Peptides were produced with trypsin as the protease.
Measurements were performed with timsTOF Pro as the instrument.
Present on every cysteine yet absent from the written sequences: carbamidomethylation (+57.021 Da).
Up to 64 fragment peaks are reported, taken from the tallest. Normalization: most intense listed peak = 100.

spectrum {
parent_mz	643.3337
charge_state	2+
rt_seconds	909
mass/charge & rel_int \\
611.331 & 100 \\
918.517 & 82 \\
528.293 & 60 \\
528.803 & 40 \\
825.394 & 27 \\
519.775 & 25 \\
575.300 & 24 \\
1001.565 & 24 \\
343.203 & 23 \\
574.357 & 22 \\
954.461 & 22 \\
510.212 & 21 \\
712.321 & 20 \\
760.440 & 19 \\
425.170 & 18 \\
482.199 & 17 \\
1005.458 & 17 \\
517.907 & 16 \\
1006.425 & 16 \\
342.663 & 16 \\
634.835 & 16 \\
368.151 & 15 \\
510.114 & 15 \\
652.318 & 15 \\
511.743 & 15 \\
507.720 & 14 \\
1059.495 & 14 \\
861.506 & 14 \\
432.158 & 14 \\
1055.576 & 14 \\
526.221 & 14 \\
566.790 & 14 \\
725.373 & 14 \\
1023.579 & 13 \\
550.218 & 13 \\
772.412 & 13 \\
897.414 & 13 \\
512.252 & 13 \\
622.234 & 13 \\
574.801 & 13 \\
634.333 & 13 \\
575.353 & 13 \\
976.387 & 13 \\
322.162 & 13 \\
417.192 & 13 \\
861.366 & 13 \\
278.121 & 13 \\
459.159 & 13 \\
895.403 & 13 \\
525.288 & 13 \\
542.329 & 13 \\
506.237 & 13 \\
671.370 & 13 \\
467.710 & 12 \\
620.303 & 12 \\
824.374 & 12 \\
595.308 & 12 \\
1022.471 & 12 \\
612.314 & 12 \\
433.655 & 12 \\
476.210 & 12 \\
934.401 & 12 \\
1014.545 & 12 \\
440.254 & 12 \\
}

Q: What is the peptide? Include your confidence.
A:
- TEHGTSVLQSVK (prob. 99%)

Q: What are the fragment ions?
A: b3 at 368.151, b4 at 425.170, b10-H2O²⁺ at 511.743, y10-NH3²⁺ at 519.775, b5 at 526.221, y10²⁺ at 528.293, y5 at 574.357, prec-H2O²⁺ at 634.333, prec-NH3²⁺ at 634.835, b7 at 712.321, y7 at 760.440, b8 at 825.394, y8 at 861.506, y9 at 918.517, b10-H2O at 1022.471, y10 at 1055.576

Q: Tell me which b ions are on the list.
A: b3, b4, b5, b7 and b8.

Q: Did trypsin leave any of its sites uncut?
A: Zero missed sites.

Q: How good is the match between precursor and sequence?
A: From the calculated m/z, 643.3410, an error of -11.3 ppm follows.